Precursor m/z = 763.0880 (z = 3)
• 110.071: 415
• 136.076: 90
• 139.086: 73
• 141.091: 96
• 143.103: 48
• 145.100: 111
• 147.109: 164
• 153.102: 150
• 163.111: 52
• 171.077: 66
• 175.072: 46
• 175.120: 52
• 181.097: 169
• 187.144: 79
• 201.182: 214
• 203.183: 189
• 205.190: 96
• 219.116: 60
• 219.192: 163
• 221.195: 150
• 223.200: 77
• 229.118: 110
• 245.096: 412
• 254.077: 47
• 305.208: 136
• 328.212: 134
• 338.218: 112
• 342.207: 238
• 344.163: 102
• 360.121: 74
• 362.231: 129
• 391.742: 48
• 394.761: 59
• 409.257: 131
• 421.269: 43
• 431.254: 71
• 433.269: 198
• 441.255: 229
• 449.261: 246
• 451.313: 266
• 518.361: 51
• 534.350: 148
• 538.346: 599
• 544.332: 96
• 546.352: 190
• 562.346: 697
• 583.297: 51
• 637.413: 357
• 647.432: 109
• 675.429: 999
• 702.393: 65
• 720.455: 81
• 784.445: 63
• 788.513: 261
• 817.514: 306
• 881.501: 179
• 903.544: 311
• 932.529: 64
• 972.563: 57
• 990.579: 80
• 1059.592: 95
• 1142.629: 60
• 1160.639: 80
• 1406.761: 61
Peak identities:
| m/z | ion |
|---|---|
| 175.072 | SS internal |
| 229.118 | ID internal |
| 245.096 | PM[Oxidation] internal |
| 305.208 | tag ion |
| 344.163 | PM[Oxidation]V internal |
| 360.121 | DPM[Oxidation] internal |
| 362.231 | b1+ |
| 409.257 | y5-CH4SO++ |
| 421.269 | a2+ |
| 431.254 | b2-H2O+ |
| 441.255 | y5++ |
| 449.261 | b2+ |
| 451.313 | y1+ |
| 534.350 | a3+ |
| 538.346 | y2+ |
| 544.332 | b3-H2O+ |
| 562.346 | b3+ |
| 637.413 | y3+ |
| 647.432 | a4+ |
| 675.429 | b4+ |
| 720.455 | y4-CH4SO+ |
| 784.445 | y4+ |
| 788.513 | b5+ |
| 881.501 | y5+ |
| 903.544 | b6+ |
| 932.529 | y6-CH4SO+ |
| 972.563 | b7-H2O+ |
| 990.579 | b7+ |
| 1059.592 | b8-H2O+ |
| 1160.639 | b9-H2O+ |
| 1406.761 | b11+ |
Matches:
#1 [iTRAQ8plex]-GSLLIDSSTIDPM[Oxidation]VSK[iTRAQ8plex] (firm, 99%)
Chemical formula: C85[13C]14H171N23[15N]2O33S; Monoisotopic mass: 2286.2602 Da; Precursor error: -7.9 ppm; Backbone bonds with an ion: 12 of 15; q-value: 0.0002; Precursor neutral mass: 2286.242 Da; Order taken from the database: S8-D11

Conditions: Origin (species): Capra hircus. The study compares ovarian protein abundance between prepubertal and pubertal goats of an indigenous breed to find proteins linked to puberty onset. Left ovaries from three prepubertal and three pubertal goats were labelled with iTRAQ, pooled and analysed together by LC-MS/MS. Sample conditions: strain: Anhui white goat; material: ovary; itraq mix: prepubertal and pubertal ovaries. Proteolysis was carried out with trypsin. Acquisition was done on Q Exactive HF.